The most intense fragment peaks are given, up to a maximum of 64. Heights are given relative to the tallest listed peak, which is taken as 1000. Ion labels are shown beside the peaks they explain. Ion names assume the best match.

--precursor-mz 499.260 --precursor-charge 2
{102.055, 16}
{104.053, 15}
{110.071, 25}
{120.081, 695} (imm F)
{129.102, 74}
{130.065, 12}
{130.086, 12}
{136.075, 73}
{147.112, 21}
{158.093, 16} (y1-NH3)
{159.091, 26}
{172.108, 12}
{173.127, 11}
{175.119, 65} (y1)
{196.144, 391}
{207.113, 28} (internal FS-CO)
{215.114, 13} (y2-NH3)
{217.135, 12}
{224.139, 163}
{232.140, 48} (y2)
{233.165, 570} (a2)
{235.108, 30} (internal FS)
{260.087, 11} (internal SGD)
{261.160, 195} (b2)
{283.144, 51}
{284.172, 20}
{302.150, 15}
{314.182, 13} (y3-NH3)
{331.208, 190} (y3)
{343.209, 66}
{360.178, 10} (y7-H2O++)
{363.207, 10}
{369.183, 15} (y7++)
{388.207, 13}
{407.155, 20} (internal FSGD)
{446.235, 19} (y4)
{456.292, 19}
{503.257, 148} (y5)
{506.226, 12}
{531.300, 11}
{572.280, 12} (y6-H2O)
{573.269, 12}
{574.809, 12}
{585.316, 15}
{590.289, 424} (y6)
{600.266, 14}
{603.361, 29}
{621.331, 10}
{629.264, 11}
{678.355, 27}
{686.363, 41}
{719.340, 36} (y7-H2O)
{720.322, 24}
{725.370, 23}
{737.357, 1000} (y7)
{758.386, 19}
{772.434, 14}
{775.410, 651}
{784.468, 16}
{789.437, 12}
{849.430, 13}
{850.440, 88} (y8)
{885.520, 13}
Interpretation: FLFSGDVGR [99%]
Mods: none | Elemental formula: C46H68N12O13 | Protein match: Beta-lactamase domain protein (Amuc_0238, B2UMD2) | Organism: Akkermansia muciniphila | Residues the ladder does not order: none

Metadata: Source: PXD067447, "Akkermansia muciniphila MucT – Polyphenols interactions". Organism: Akkermansia muciniphila ATCC BAA-835. Conditions of this sample: strain: MucT (ATCC BAA-835); material: cells; medium: basal medium; treatment: vehicle control; time: 12 h. For digestion, trypsin was used. Peptides were fragmented with HCD and the spectra were recorded on Orbitrap Exploris 480.